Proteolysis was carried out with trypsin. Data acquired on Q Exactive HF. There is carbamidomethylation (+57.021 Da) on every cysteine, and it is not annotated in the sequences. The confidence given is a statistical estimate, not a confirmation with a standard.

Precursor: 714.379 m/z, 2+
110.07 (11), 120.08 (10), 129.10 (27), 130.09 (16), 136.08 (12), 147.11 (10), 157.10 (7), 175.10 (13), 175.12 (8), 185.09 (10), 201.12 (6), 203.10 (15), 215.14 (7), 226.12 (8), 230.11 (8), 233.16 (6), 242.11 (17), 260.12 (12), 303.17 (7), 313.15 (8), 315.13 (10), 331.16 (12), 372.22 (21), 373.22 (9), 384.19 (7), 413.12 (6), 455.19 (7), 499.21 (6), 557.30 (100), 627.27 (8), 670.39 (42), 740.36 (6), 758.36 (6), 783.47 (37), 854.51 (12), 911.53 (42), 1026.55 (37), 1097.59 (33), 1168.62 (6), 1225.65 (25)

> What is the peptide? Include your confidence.
TTGAADGALLPSPTR (prob. 0.99)

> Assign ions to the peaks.
y1+ +R 175.12; y3+ +PT 373.22; y5+ +PS 557.30; y6+ +L 670.39; y7+ +L 783.47; y8+ +A 854.51; y9+ +G 911.53; y10+ +D 1026.55; y11+ +A 1097.59; y12+ +A 1168.62; y13+ +G 1225.65; b2+ +TT 203.10; b3+ +G 260.12; b4+ +A 331.16; b9+ 758.36; b2-H2O+ 185.09; b3-H2O+ 242.11; b4-H2O+ 313.15; b5-H2O+ 384.19; b6-H2O+ 499.21; b8-H2O+ 627.27; b9-H2O+ 740.36; a4+ 303.17; int. TGA 230.11; int. GAAD 315.13

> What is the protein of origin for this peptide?
Nuclear protein MDM1 (A0A7M7ITN4), residues 501 to 515; the same sequence is also encoded elsewhere (other genes: 13).

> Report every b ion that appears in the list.
b2, b3, b4 and b9.

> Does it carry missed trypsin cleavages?
None were missed.